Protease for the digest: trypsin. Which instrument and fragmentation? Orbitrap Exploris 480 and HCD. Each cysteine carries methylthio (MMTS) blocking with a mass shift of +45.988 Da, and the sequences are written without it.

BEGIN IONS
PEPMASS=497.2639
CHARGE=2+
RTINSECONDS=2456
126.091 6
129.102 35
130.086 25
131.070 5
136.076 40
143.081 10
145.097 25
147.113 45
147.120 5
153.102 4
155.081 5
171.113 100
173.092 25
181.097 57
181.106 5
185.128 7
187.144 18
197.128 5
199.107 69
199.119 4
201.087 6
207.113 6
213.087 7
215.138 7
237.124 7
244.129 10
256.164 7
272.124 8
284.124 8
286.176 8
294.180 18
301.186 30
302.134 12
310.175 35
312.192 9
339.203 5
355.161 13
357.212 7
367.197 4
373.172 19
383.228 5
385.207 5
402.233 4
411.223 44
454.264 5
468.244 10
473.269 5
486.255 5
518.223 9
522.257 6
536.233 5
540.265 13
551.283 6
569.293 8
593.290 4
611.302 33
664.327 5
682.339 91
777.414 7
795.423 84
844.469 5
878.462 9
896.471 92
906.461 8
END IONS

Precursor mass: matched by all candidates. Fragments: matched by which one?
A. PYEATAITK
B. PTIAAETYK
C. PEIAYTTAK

B - PTIAAETYK.

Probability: 0.99
What each peak is: y1 +K = 147.113 | y2 +Y = 310.175 | y3 +T = 411.223 | y4 +E = 540.265 | y5 +A = 611.302 | y6 +A = 682.339 | y7 +I = 795.423 | y8 +T = 896.471 | b2 +PT = 199.107 | b3 +I = 312.192 | b4 +A = 383.228 | b5 +A = 454.264 | y1-H2O = 129.102 | y1-NH3 = 130.086 | y4-H2O = 522.257 | y5-H2O = 593.290 | y6-H2O = 664.327 | y7-H2O = 777.414 | y8-H2O = 878.462 | b2-H2O = 181.097 | b3-H2O = 294.180 | a2 = 171.113 | int. AA = 143.081 | int. AE-CO = 173.092 | int. IA = 185.128 | int. TI-CO = 187.144 | int. TI-H2O = 197.128 | int. AE = 201.087 | int. TI = 215.138 | int. IAA = 256.164 | int. AAE = 272.124 | int. AET-H2O = 284.124 | int. TIA = 286.176 | int. AET = 302.134 | int. TIAA = 357.212 | int. AAET = 373.172 | int. IAAE = 385.207 | imm(Y) = 136.076